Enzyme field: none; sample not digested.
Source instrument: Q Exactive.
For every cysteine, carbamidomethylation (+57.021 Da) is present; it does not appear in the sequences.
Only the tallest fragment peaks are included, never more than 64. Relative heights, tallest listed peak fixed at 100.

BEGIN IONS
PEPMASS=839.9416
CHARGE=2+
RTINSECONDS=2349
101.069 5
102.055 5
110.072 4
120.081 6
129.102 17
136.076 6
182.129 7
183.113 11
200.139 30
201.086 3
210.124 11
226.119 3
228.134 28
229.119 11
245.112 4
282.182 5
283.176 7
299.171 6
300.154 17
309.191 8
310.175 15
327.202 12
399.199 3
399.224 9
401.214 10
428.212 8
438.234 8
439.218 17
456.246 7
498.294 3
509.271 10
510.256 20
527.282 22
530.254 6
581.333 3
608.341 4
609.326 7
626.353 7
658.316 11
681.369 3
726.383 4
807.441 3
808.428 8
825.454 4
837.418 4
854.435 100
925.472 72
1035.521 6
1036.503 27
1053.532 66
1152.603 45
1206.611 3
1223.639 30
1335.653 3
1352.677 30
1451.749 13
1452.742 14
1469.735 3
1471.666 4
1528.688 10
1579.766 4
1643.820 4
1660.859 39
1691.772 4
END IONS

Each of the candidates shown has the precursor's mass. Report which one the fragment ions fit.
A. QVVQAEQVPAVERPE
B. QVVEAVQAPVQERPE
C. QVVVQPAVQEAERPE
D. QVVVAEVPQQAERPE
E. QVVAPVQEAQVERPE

B: QVVEAVQAPVQERPE.

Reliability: 99%
Assigned peaks: 102.055 = E immonium | 200.139 = a2 | 201.086 = int(EA) | 210.124 = b2-H2O | 228.134 = b2 | 229.119 = int(VE) | 245.112 = y2 | 299.171 = int(AVQ) | 300.154 = int(VEA) | 309.191 = b3-H2O | 310.175 = b3-NH3 | 327.202 = b3 | 399.224 = int(VVEA) | 401.214 = y3 | 428.212 = int(EAVQ) | 438.234 = b4-H2O | 439.218 = b4-NH3 | 456.246 = b4 | 509.271 = b5-H2O | 510.256 = b5-NH3 | 527.282 = b5 | 530.254 = y4 | 608.341 = b6-H2O | 609.326 = b6-NH3 | 626.353 = b6 | 658.316 = y5 | 726.383 = y13(2+) | 807.441 = b8-H2O | 808.428 = b8-NH3 | 825.454 = b8 | 837.418 = y7-NH3 | 854.435 = y7 | 925.472 = y8 | 1035.521 = y9-H2O | 1036.503 = y9-NH3 | 1053.532 = y9 | 1152.603 = y10 | 1206.611 = y11-NH3 | 1223.639 = y11 | 1335.653 = y12-NH3 | 1352.677 = y12 | 1451.749 = y13 | 1452.742 = y13 iso1